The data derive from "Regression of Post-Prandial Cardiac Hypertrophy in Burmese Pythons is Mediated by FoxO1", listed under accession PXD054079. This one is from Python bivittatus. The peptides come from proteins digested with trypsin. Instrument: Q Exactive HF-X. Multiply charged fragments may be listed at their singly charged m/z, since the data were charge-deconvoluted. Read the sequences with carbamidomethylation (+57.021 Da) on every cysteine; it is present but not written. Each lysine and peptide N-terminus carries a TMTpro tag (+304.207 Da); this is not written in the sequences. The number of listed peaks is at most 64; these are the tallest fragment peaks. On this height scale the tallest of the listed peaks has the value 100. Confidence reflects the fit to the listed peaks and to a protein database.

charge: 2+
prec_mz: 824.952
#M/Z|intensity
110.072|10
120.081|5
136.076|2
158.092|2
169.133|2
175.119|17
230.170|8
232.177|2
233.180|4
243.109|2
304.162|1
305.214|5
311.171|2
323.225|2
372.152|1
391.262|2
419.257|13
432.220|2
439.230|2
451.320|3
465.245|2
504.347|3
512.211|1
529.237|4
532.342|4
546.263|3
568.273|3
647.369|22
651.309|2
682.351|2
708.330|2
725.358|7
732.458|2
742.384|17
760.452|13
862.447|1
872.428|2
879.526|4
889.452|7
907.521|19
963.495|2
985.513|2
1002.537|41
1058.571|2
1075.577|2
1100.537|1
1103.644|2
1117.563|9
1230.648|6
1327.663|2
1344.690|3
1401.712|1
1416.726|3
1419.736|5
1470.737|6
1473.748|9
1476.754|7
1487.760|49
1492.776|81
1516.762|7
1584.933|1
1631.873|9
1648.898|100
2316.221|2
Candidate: NIDLFPVNQER
Estimated probability: 0.99
Other candidates: nothing close
Formula: C67[13C]7H118N18[15N]2O22; Bonds covered: 9 of 10; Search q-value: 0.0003; Neutral mass: 1647.889 Da
Peak labels:
  175.119 y1
  304.162 y2
  432.220 y3
  546.263 y4
  742.384 y6
  889.452 y7
  1002.537 y8
  1117.563 y9
  1230.648 y10
  419.257 b1
  532.342 b2
  647.369 b3
  760.452 b4
  907.521 b5
  1103.644 b7
  158.092 y1-NH3
  529.237 y4-NH3
  725.358 y6-NH3
  872.428 y7-NH3
  985.513 y8-NH3
  1100.537 y9-NH3
  391.262 a1
  504.347 a2
  732.458 a4
  879.526 a5
  1648.898 precursor
  311.171 int. PVN
  372.152 int. NQE
  439.230 int. PVNQ
  568.273 int. PVNQE
  120.081 immonium F
  305.214 intact tag